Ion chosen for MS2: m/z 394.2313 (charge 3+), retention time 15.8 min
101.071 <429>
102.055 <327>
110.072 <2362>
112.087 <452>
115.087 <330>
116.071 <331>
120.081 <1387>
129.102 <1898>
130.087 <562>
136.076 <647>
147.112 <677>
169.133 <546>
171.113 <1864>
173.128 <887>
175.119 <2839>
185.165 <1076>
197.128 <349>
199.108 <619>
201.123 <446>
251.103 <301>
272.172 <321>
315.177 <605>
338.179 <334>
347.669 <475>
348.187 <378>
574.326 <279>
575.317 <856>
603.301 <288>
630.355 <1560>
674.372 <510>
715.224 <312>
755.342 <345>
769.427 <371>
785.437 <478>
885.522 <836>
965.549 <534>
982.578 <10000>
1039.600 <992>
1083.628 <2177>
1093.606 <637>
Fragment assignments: 175.119 y1, 630.355 y6, 885.522 y8, 982.578 y9, 1083.628 y10, 199.108 b2, 315.177 y3-H2O, 769.427 y7-NH3, 965.549 y9-NH3, 171.113 a2, 169.133 int PV-CO, 173.128 int SL-CO, 197.128 int PV, 201.123 int SL, 112.087 imm. R-NH3
Best candidate: PTPVRPSLSAR
Est. probability: 99%
Could also be: nothing close
Mods: none
Chemical formula: C51H89N17O15
Error: -0.3 ppm
Matched intensity: 59%
Bonds covered: 5 of 10
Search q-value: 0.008
Protein: Calcium/calmodulin-dependent protein kinase kinase 1 (Camkk1, Q8VBY2)
Observed mass: 1179.672 Da
Residues the ladder does not order: V4-R5, P6-A10

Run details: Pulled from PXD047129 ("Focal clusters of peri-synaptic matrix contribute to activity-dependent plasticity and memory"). Taxonomy: Mus musculus. The proteins had been digested by trypsin. Source instrument: Q Exactive HF.